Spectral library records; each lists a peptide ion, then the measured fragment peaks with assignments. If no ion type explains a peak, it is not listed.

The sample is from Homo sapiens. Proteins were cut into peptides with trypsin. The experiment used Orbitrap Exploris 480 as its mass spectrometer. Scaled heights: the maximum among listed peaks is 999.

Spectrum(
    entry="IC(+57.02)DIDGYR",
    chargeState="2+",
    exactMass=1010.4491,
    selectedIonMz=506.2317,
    ions={
    133.043: (150, "Imm-C(cam)"),
    136.076: (134, "Imm-Y"),
    158.093: (54, "y1-NH3+"),
    175.119: (239, "y1+"),
    246.128: (104, "a2+"),
    274.121: (220, "b2+"),
    276.066: (321, "internal-C(+57.02)D"),
    321.154: (57, "y2-NH3+"),
    361.159: (44, "a3+"),
    389.147: (285, "b3+"),
    395.204: (852, "y3+"),
    449.695: (77, "y7++"),
    493.207: (153, "y4-NH3+"),
    510.230: (902, "y4+"),
    623.315: (774, "y5+"),
    738.342: (999, "y6+"),
    881.347: (54, "y7-NH3+"),
    898.375: (991, "y7+")
}
)
Confidence in the match: confident, 99%

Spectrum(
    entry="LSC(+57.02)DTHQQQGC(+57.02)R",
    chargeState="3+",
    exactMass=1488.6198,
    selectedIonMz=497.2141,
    ions={
    157.108: (376, "y1-H2O+"),
    173.129: (438, "a2+"),
    175.119: (548, "y1+"),
    201.123: (208, "b2+"),
    392.167: (253, "y3+"),
    457.210: (232, "y7++"),
    491.210: (538, "precursor-H2O+++"),
    491.539: (648, "precursor-NH3+++"),
    507.729: (410, "y8++"),
    520.239: (399, "y4+"),
    565.243: (176, "y9++"),
    636.754: (282, "y10-NH3++"),
    645.260: (575, "y10++"),
    648.289: (486, "y5+"),
    688.773: (999, "y11++"),
    759.331: (155, "y6-NH3+"),
    776.349: (678, "y6+"),
    913.393: (297, "y7+")
}
)
Confidence in the match: confident, 99%

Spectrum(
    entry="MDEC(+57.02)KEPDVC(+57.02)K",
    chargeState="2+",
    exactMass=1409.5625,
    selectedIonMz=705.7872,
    ions={
    129.102: (613, "y1-H2O+"),
    130.087: (262, "y1-NH3+"),
    133.043: (414, "Imm-C(cam)"),
    147.113: (305, "y1+"),
    219.080: (204, "a2+"),
    245.077: (125, "internal-DE"),
    247.074: (442, "b2+"),
    289.132: (244, "y2-H2O+"),
    307.143: (831, "y2+"),
    376.119: (294, "b3+"),
    406.213: (359, "y3+"),
    418.175: (164, "internal-EC(+57.02)K"),
    503.186: (97, "b8++"),
    518.237: (202, "y8++"),
    536.150: (110, "b4+"),
    573.754: (135, "y9-H2O++"),
    582.752: (132, "y9++"),
    618.290: (999, "y5+"),
    640.271: (269, "y10++"),
    729.325: (252, "y6-H2O+"),
    747.341: (271, "y6+"),
    775.261: (188, "b6-H2O+"),
    793.284: (325, "b6+"),
    875.433: (289, "y7+"),
    1005.373: (196, "b8+"),
    1035.459: (213, "y8+"),
    1104.443: (188, "b9+"),
    1164.502: (207, "y9+")
}
)
Confidence in the match: confident, 99%